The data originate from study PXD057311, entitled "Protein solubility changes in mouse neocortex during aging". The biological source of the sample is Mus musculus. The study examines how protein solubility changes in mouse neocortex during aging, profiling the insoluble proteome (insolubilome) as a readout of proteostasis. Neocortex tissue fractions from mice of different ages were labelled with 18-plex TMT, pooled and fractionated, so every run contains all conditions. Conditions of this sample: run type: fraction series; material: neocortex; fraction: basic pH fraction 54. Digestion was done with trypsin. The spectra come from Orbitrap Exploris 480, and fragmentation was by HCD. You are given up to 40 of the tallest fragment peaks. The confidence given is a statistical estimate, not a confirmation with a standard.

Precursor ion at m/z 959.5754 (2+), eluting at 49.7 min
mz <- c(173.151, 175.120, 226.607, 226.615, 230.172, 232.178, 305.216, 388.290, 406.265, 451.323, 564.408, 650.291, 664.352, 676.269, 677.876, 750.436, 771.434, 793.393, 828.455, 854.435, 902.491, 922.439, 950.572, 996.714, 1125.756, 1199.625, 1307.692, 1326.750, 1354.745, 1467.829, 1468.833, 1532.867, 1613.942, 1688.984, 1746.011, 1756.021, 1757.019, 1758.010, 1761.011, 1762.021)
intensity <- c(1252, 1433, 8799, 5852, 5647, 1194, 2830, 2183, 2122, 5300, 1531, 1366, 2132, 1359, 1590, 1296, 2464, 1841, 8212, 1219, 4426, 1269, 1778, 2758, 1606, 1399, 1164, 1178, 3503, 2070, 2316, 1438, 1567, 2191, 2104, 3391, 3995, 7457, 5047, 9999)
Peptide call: (+304.21)-TEEEEK(+304.21)IK(+304.21)
Assignment confidence: 0.75
Other contenders: (+304.21)-TEEEEK(+304.21)LK(+304.21) 0.20
These differ only by I and L, which have the same mass.
Annotated peaks under the best match: y1 451.323, y2 564.408, y3 996.714, y4 1125.756, b1 406.265, b3 664.352, b4 793.393, b5 922.439, b6 1354.745, b6^2 677.876, b7 1467.829, a6 1326.750, parent-H2O^2 950.572, intact tag 305.216, b7 iso1 1468.833